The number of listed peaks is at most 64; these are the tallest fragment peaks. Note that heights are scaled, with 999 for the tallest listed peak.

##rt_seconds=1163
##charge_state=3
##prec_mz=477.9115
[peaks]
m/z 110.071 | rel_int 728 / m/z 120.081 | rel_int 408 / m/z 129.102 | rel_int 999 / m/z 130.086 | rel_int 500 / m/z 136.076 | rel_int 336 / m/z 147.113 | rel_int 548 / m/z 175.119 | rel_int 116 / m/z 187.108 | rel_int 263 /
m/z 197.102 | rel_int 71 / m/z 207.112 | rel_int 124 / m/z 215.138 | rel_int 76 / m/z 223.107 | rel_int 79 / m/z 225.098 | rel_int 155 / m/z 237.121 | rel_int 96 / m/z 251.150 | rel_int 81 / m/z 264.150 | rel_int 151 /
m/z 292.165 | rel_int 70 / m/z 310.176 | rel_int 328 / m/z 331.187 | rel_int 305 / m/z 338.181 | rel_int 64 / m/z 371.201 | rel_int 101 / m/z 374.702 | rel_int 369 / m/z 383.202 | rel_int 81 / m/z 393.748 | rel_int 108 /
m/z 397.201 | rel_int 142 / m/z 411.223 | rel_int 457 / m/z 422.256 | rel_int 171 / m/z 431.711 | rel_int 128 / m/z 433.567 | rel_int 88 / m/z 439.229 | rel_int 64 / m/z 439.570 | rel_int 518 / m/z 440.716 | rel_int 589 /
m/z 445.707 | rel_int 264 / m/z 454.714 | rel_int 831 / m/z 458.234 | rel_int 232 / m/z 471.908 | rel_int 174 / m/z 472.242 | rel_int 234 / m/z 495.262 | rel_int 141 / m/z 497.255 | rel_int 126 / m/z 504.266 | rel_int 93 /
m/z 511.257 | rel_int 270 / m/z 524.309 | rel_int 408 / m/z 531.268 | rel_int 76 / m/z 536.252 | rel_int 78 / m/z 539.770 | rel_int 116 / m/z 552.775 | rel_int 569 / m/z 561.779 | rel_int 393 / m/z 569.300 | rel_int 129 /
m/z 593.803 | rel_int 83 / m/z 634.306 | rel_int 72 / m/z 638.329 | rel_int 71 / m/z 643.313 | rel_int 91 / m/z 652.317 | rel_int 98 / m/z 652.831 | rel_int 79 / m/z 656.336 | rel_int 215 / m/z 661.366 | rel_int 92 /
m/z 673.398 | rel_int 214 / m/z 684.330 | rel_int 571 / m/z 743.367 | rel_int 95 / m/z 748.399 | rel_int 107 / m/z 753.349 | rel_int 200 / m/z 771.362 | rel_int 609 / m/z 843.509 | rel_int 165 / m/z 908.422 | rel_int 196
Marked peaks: [(147.113, "y1 +K"), (310.176, "y2 +Y"), (411.223, "y3 +T"), (524.309, "y4 +I"), (661.366, "y5 +H"), (331.187, "y5^2"), (748.399, "y6 +S"), (374.702, "y6^2"), (531.268, "y9^2 +SPE"), (439.570, "y11^3 +VR"), (371.201, "b3 +DVR"), (458.234, "b4 +S"), (684.330, "b6 +PE"), (771.362, "b7 +S"), (908.422, "b8 +H"), (454.714, "b8^2"), (511.257, "b9^2 +I"), (561.779, "b10^2 +T"), (643.313, "b11^2 +Y"), (129.102, "y1-H2O"), (130.086, "y1-NH3"), (292.165, "y2-H2O"), (753.349, "b7-H2O"), (445.707, "b8-H2O^2"), (552.775, "b10-H2O^2"), (634.306, "b11-H2O^2"), (187.108, "a2"), (656.336, "a6"), (743.367, "a7"), (471.908, "parent-H2O^3"), (472.242, "parent-NH3^3"), (197.102, "int SH-CO"), (215.138, "int IT"), (225.098, "int SH"), (251.150, "int HI"), (338.181, "int SHI"), (439.229, "int SHIT"), (110.071, "immonium H"), (136.076, "immonium Y")]
Ranked matches:
* DVRSPESHITYK [high, 99%]
Molecular formula: C62H98N18O21; Precursor mass error: -1.9 ppm; Explained intensity: 76%

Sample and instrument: The sample: run type: standard. Dissociation method: HCD. Material: synthetic peptides.